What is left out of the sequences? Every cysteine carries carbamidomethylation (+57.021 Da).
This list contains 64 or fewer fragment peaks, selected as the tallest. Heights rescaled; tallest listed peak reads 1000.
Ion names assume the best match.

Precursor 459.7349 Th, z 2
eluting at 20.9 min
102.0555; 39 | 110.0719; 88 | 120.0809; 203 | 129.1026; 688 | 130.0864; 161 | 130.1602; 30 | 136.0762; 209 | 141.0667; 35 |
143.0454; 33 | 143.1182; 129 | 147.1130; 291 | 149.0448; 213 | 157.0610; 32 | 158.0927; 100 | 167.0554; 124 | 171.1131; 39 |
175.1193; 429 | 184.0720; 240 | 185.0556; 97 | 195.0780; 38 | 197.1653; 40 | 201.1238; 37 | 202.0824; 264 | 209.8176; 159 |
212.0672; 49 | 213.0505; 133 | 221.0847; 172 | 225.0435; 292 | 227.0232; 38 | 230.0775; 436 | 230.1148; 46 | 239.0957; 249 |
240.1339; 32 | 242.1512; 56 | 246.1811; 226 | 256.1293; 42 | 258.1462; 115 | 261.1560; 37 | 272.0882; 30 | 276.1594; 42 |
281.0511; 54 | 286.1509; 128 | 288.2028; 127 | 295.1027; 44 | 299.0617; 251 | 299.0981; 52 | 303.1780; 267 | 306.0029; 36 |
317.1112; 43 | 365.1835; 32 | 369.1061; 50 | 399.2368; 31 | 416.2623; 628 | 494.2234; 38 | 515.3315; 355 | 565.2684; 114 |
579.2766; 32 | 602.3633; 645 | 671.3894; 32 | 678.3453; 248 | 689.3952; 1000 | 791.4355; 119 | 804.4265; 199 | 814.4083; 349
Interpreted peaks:
| m/z | ion |
|---|---|
| 175.1193 | y1+ +R |
| 303.1780 | y2+ +Q |
| 416.2623 | y3+ +L |
| 515.3315 | y4+ +V |
| 602.3633 | y5+ +S |
| 689.3952 | y6+ +S |
| 804.4265 | y7+ +D |
| 230.0775 | b2+ +ND |
| 317.1112 | b3+ +S |
| 158.0927 | y1-NH3+ |
| 286.1509 | y2-NH3+ |
| 399.2368 | y3-NH3+ |
| 671.3894 | y6-H2O+ |
| 212.0672 | b2-H2O+ |
| 213.0505 | b2-NH3+ |
| 299.0981 | b3-H2O+ |
| 202.0824 | a2+ |
| 242.1512 | internal LQ |
ID: NDSSVLQR
Confidence: 0.99
PTMs: none | Chemical formula: C36H63N13O15 | Intensity explained: 46% | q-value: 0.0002 | Protein: Alpha-1,4 glucan phosphorylase (glgP, Q18A78) | Protein positions: 509-516 | Precursor neutral mass: 917.455 Da | Order taken from the database: none

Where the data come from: The sample was prepared from Clostridioides difficile 630. Sample details: strain: 630; material: spores; extract: total spore proteins, urea 8 M. Digest: trypsin. Which instrument and fragmentation? Q Exactive HF and HCD.